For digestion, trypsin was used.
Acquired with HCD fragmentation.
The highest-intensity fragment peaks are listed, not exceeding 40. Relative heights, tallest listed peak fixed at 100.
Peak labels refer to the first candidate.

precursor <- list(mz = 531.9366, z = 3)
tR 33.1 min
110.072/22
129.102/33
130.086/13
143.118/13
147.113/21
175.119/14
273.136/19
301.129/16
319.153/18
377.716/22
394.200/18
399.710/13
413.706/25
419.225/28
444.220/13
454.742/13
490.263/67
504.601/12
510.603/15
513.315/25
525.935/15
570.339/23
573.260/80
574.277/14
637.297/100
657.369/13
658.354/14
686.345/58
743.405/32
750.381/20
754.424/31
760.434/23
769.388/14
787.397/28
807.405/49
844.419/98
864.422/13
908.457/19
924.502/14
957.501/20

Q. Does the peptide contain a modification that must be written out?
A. Modified: yes (oxidation on M10).

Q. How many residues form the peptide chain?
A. Residues: 15.

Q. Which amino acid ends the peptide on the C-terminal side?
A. It is lysine (K).

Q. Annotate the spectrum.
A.
ion	m/z
y6	637.297
b8	844.419
b5	573.260
y5	490.263
b6	686.345
y8	807.405
y1-H2O	129.102
y8-CH4SO	743.405
b7	787.397
y4	419.225
b8-H2O^2+	413.706
y1	147.113
b9	957.501
y7	750.381
y9	908.457
y6^2+	319.153
b7^2+	394.200
p-CH4SO^3+	510.603
p-H2O^3+	525.935
b7-H2O	769.388
a6	658.354
y1-NH3	130.086
b4	444.220

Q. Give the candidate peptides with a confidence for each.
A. TRGEELTGLM[Oxidation]AGSQK (firm)

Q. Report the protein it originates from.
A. Synaptosomal-associated protein 47 (SNAP47, Q5SQN1), residues 162 to 176.